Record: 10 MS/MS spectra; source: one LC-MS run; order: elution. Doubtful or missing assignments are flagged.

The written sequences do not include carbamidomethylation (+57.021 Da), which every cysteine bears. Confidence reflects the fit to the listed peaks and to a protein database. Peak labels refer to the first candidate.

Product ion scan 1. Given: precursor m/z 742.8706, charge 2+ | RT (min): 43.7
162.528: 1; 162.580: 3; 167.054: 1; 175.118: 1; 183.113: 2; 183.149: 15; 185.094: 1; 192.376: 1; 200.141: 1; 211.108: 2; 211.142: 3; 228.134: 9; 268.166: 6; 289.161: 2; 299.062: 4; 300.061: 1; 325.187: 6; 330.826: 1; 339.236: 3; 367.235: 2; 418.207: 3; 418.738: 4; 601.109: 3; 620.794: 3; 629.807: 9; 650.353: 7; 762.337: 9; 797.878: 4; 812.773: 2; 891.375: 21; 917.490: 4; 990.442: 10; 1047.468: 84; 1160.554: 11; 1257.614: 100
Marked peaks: {"175.118": "y_1", "289.161": "y_2", "418.207": "y_3", "762.337": "y_6", "891.375": "y_7", "990.442": "y_8", "1047.468": "y_9", "1160.554": "y_10", "1257.614": "y_11", "228.134": "b_2", "325.187": "b_3", "620.794": "y_11-17^2", "211.108": "b_2-17", "200.141": "a_2", "183.149": "internal PI-28", "211.142": "internal PI", "268.166": "internal PIG", "367.235": "internal PIGV"}
Proposed peptide: LNPIGVENTEENR 99%
Monoisotopic mass: 1483.7267 Da
Bond coverage: 9 of 12

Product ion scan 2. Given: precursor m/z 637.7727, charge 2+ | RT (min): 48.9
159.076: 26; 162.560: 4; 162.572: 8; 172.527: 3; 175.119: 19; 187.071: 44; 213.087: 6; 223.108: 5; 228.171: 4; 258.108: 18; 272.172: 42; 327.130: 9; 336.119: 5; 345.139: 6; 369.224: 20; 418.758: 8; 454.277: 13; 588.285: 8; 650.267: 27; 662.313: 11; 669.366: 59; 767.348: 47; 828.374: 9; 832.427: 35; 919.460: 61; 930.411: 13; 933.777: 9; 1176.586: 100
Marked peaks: {"175.119": "y_1", "272.172": "y_2", "767.348": "y_6", "930.411": "y_7", "187.071": "b_2", "258.108": "b_3", "345.139": "b_4", "454.277": "y_4-98", "662.313": "y_5-18", "669.366": "y_6-98", "832.427": "y_7-98", "919.460": "y_8-98", "327.130": "b_4-18", "159.076": "a_2"}
Proposed peptide: DAASYSQLS(ph)PR 99%
Monoisotopic mass: 1273.5340 Da
Bond coverage: 6 of 10

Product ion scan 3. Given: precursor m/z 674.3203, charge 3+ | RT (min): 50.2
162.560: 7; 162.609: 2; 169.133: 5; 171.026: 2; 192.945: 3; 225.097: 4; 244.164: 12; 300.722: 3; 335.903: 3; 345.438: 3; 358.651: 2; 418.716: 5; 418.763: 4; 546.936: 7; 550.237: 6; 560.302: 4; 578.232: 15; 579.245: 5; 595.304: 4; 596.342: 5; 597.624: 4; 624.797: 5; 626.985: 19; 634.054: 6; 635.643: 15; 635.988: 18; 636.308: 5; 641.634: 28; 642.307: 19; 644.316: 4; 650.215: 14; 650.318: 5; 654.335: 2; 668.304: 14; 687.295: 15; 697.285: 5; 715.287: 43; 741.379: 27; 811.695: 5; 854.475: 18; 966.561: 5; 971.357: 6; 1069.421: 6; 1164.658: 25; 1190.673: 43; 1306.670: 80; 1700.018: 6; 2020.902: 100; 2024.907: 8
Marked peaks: {"244.164": "y_2", "1306.670": "y_12", "225.097": "b_2", "578.232": "b_5", "715.287": "b_6", "550.237": "a_5", "687.295": "a_6"}
Proposed peptide: HSESHHPPLSLSSLTS(ph)PK 25% / HSESHHPPLS(ph)LSSLTSPK 10% / HSESHHPPLSLS(ph)SLTSPK 10% / HSESHHPPLSLSS(ph)LTSPK 5%

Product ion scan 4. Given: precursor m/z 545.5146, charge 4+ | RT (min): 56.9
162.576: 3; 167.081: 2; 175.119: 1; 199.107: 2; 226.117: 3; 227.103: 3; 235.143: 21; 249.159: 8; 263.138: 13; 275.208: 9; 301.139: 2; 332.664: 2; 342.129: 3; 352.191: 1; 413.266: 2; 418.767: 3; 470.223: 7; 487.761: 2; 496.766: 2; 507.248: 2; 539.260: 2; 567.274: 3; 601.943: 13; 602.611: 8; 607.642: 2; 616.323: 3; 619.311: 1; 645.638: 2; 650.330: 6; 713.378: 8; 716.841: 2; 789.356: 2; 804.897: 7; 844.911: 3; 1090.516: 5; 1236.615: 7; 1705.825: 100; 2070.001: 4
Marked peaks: {"275.208": "y_2", "616.323": "y_5", "713.378": "y_6", "789.356": "y_13^2", "601.943": "y_15^3", "263.138": "b_2", "650.330": "b_11^2", "1236.615": "y_11-98", "804.897": "y_14-98^2", "1705.825": "y_15-98", "235.143": "a_2", "199.107": "internal PE-28", "227.103": "internal PE", "342.129": "internal PED", "470.223": "internal PEDK", "567.274": "internal PEDKP"}
Proposed peptide: VYLPEDKPPPYS(ph)PPEDKK 99%
Monoisotopic mass: 2178.0286 Da
Bond coverage: 7 of 17

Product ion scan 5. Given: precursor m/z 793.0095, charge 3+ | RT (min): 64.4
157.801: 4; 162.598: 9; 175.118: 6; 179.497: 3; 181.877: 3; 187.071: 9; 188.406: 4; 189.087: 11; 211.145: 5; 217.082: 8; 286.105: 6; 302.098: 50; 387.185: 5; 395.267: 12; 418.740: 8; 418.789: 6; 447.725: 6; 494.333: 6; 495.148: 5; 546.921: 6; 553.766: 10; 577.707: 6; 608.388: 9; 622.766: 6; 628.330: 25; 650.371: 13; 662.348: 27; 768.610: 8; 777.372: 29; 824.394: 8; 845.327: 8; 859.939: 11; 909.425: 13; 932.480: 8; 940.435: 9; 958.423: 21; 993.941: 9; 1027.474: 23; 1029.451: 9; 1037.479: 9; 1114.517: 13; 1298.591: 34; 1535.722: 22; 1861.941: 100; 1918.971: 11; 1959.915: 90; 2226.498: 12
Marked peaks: {"175.118": "y_1", "662.348": "y_6", "777.372": "y_7", "940.435": "y_8", "1027.474": "y_9", "1114.517": "y_10", "1298.591": "y_12", "845.327": "y_15^2", "958.423": "y_17^2", "993.941": "y_18^2", "1037.479": "y_19^2", "217.082": "b_2", "909.425": "y_17-98^2", "286.105": "b_3-18", "447.725": "b_9-18^2", "189.087": "a_2", "387.185": "internal SVEA"}
Proposed peptide: DTSSAIISHS(ph)PSSSYDTSVEAR 70% / DTSSAIIS(ph)HSPSSSYDTSVEAR 30%

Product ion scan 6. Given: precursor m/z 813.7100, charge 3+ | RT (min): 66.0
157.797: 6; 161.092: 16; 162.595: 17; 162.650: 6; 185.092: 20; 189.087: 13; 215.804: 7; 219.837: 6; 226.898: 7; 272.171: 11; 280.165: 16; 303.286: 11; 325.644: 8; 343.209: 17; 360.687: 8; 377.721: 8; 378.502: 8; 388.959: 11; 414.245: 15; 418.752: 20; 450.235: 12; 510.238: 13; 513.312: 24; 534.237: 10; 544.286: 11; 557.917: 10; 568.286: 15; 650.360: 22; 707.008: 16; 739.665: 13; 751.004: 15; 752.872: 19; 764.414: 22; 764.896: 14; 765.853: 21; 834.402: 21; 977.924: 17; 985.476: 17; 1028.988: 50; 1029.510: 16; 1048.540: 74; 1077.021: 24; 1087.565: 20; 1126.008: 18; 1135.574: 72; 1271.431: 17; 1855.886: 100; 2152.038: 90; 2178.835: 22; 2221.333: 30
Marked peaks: {"272.171": "y_2", "343.209": "y_3", "414.245": "y_4", "513.312": "y_5", "1048.540": "y_10", "1135.574": "y_11", "568.286": "y_11^2", "1126.008": "y_21^2", "189.087": "b_2", "752.872": "y_15-98^2", "834.402": "y_16-98^2", "1855.886": "y_18-98", "1077.021": "y_21-98^2", "161.092": "a_2", "185.092": "internal PS"}
Proposed peptide: STPSLSTYS(ph)DGKSPSSTYVAAPR 85% / STPSLSTYSDGKS(ph)PSSTYVAAPR 5%
Monoisotopic mass: 2438.1003 Da
Bond coverage: 7 of 22

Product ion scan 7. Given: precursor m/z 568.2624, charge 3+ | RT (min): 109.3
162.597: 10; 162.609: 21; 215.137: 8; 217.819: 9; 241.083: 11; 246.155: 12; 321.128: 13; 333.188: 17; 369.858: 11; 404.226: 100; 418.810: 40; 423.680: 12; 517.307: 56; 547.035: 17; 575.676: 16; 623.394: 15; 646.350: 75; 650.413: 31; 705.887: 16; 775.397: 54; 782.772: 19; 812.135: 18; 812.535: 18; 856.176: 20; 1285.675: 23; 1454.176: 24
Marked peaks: {"246.155": "y_2", "333.188": "y_3", "404.226": "y_4", "517.307": "y_5", "646.350": "y_6", "775.397": "y_7"}
Proposed peptide: S(ph)KSMTAELEELASAR 40% / SKS(ph)MTAELEELASAR 30% / SKSMT(ph)AELEELASAR 15%

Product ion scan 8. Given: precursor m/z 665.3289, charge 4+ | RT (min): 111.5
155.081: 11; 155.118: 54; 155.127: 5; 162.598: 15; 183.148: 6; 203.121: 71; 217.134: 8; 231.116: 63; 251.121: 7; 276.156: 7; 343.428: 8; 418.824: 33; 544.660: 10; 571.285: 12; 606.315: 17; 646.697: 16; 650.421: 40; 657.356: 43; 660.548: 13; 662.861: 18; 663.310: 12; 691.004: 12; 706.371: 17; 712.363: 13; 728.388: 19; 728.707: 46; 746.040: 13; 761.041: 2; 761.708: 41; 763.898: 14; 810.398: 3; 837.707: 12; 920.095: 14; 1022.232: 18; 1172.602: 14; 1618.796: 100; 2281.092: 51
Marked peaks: {"276.156": "y_2", "657.356": "y_6", "1618.796": "y_14", "2281.092": "y_20", "761.041": "y_20^3", "231.116": "b_2", "606.315": "y_11-98^2", "662.861": "y_12-98^2", "203.121": "a_2", "155.081": "internal PG", "663.310": "internal PGIEEH"}
Proposed peptide: VMFPGIEEHPVLKELDS(ph)PANVEK 90%
Monoisotopic mass: 2657.2812 Da
Bond coverage: 5 of 22

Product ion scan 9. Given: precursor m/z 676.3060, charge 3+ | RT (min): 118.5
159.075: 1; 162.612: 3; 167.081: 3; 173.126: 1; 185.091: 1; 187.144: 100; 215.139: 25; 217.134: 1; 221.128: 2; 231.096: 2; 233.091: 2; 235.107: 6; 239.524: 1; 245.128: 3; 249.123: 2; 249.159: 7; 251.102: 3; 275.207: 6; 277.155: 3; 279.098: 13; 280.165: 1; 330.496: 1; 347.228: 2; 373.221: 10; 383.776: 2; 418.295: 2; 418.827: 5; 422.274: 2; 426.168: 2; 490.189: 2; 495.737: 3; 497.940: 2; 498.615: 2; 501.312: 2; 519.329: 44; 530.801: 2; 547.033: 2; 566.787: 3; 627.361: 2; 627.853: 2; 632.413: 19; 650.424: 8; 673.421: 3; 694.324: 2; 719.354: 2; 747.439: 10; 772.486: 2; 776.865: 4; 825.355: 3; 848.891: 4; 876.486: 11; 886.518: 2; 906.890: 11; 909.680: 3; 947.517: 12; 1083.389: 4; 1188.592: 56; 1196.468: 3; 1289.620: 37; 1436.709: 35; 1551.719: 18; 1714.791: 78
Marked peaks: {"275.207": "y_2", "422.274": "y_3", "519.329": "y_4", "632.413": "y_5", "747.439": "y_6", "876.486": "y_7", "947.517": "y_8", "825.355": "y_14^2", "906.890": "y_15^2", "215.139": "b_2", "1188.592": "y_11-98", "1436.709": "y_13-98", "1551.719": "y_14-98", "1714.791": "y_15-98", "187.144": "a_2", "159.075": "internal TG", "217.134": "internal PF-28", "221.128": "internal FT-28", "245.128": "internal PF", "249.123": "internal FT", "249.159": "internal LY-28", "251.102": "internal YD-28", "277.155": "internal LY", "279.098": "internal YD", "373.221": "internal PFK", "426.168": "internal YDF"}
Proposed peptide: TLYDFTGS(ph)DAEDLPFKK 90% / TLYDFT(ph)GSDAEDLPFKK 10%
Monoisotopic mass: 2025.8973 Da
Bond coverage: 9 of 16

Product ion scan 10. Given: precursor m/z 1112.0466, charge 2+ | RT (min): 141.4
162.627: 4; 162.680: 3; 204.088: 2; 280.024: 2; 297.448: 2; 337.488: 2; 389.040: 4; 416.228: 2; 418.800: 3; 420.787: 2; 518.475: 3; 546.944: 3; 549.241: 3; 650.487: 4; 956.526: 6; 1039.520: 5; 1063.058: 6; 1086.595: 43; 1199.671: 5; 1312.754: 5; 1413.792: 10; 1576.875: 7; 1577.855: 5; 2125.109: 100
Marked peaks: {"1086.595": "y_9", "1199.671": "y_10", "1312.754": "y_11", "1413.792": "y_12", "1576.875": "y_13", "956.526": "y_16^2", "549.241": "b_6-98", "1039.520": "b_10-98", "1063.058": "parent-98^2"}
Proposed peptide: S(ph)GSPTHYTLLPTLQMEVLR 50% / SGS(ph)PTHYTLLPTLQMEVLR 35%

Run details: Taxon: Carassius carassius. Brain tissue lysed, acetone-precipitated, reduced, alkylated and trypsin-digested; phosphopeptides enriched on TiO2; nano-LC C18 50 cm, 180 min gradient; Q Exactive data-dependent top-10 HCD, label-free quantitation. Conditions of this sample: material: brain; extract: phosphopeptides (TiO2 enrichment). Digestion: trypsin. These spectra were measured on Q Exactive.